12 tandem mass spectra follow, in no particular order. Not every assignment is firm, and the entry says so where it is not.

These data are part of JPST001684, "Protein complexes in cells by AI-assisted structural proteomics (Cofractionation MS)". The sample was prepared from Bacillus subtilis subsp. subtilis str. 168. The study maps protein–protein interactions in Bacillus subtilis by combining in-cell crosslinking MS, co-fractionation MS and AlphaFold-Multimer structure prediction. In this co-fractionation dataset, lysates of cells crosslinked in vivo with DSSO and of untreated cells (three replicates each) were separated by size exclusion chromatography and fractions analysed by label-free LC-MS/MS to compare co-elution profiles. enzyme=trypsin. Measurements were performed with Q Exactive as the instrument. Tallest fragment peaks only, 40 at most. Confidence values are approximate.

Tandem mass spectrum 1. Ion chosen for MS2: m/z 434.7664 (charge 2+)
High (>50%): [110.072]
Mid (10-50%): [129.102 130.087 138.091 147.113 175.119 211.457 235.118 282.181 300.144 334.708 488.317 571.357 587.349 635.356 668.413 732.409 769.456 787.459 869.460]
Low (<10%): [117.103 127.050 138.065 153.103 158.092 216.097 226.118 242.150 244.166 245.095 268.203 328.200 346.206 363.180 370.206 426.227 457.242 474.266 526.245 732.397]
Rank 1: unassigned

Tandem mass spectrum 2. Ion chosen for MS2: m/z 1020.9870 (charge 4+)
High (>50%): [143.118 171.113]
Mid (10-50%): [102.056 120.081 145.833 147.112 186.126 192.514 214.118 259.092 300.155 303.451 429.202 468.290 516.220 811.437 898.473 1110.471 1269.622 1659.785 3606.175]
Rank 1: GLEDSIESINQHTDGQAAAVEQISATM[Oxidation]QEISGSAQHLAK, probability 60%
Fragment ions: immonium E = 102.056 | a2 = 143.118 | y1 = 147.112 | b2 = 171.113 | int. AAA = 214.118 | b3 = 300.155 | y4 = 468.290 | y8 = 811.437 | y9 = 898.473

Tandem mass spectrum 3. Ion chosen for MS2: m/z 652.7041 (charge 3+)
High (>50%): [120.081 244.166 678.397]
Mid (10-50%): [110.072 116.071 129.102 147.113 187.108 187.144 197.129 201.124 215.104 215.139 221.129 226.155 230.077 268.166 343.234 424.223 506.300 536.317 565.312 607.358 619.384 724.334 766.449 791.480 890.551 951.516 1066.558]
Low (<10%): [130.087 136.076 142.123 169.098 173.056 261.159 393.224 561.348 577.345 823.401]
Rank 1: unassigned

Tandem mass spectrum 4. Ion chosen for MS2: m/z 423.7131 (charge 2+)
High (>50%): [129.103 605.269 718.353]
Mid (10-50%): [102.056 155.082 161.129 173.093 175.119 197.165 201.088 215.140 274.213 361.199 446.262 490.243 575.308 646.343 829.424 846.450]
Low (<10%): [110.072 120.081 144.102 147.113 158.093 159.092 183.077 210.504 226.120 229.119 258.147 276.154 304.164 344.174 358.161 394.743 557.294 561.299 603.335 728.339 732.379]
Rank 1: EAAEVAEK, probability 95%
Fragment ions: a1 = 102.056 | y1-H2O = 129.103 | y1 = 147.113 | a2 = 173.093 | b2-H2O = 183.077 | b2 = 201.088 | y2-H2O = 258.147 | y2 = 276.154 | y4 = 446.262 | y5-H2O = 557.294 | y5 = 575.308 | y6 = 646.343

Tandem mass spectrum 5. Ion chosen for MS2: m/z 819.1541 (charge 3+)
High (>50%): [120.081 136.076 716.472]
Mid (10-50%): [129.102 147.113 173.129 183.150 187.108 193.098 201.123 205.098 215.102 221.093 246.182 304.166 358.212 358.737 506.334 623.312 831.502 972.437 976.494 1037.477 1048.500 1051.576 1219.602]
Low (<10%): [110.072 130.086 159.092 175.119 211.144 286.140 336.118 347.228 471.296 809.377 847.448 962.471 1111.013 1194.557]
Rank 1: no peptide assigned

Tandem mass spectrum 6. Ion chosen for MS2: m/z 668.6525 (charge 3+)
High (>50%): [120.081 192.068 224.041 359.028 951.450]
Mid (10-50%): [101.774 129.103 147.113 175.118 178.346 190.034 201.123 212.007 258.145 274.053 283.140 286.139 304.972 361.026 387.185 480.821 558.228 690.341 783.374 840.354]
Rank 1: none found

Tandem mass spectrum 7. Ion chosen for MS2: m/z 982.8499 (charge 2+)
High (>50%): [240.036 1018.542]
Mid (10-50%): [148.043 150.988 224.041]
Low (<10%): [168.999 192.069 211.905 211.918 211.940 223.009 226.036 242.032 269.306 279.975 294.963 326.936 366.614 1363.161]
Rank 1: unidentified

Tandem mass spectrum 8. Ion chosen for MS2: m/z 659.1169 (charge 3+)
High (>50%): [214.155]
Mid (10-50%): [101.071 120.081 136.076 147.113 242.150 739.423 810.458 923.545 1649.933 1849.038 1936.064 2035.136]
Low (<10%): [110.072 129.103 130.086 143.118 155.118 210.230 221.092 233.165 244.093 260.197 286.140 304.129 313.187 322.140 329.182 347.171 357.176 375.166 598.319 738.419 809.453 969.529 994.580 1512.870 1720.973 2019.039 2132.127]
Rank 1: none found

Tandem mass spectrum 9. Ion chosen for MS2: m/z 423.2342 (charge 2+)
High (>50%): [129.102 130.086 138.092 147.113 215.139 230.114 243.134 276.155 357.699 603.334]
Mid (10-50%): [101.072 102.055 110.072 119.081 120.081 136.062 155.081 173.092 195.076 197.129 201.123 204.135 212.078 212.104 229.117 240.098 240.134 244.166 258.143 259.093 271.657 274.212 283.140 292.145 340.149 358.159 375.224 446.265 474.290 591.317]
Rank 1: IEEVVEK, probability 90%
Fragment ions: immonium E = 102.055 | y1-H2O = 129.102 | y1-NH3 = 130.086 | y1 = 147.113 | a2 = 215.139 | b2 = 243.134 | y2-H2O = 258.143 | y2 = 276.155 | int. EEV-H2O = 340.149 | int. EEV = 358.159 | y3 = 375.224 | y4 = 474.290 | y5 = 603.334

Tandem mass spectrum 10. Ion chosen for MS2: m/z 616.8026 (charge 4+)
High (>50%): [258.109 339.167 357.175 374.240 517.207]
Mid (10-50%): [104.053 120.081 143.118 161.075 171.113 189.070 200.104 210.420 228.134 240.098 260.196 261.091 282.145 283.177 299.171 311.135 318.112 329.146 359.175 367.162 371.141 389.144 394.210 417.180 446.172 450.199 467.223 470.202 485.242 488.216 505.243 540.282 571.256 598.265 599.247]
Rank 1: unassigned

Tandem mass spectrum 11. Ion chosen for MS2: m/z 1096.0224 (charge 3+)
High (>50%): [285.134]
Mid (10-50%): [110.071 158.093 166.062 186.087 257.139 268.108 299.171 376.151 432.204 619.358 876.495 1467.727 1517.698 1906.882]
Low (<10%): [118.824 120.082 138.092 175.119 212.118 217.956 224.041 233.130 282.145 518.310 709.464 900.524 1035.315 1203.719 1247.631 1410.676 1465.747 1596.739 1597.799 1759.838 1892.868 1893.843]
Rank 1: unidentified

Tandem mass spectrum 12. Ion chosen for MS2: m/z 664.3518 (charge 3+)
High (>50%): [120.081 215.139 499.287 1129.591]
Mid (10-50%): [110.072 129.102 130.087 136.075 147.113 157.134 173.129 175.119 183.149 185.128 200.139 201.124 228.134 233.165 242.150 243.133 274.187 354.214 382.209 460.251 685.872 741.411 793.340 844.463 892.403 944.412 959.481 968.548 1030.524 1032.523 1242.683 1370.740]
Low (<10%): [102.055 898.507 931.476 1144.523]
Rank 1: no peptide assigned